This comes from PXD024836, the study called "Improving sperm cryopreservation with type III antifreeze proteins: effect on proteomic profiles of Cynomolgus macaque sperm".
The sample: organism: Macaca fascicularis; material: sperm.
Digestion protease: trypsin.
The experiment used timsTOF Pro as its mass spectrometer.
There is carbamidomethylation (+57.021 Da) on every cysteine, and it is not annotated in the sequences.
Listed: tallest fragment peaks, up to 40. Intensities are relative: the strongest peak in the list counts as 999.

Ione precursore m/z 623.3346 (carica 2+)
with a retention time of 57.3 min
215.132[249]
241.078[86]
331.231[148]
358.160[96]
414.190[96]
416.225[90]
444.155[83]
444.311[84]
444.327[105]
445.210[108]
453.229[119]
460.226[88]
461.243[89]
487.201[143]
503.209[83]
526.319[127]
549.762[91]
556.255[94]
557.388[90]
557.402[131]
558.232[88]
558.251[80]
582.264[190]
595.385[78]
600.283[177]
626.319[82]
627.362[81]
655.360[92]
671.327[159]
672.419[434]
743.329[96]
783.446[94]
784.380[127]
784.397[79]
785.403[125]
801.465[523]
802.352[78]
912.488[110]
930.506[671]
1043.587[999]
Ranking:
#1 AMLEEDLLALK (99%)
Formula: C55H96N12O18S | Calculated monoisotopic mass: 1244.6686 Da | Explained intensity: 56% | Observed mass: 1244.655 Da | Termini: one end was not made by the enzyme
Fragment annotation: 331.231 (y(3)), 358.160 (EDL internal), 444.311 (y(4)), 445.210 (b(4)), 487.201 (LEED internal), 503.209 (MLEE internal), 557.402 (y(5)), 672.419 (y(6)), 783.446 (y(7)-H2O), 801.465 (y(7)), 802.352 (b(7)), 912.488 (y(8)-H2O), 930.506 (y(8)), 1043.587 (y(9))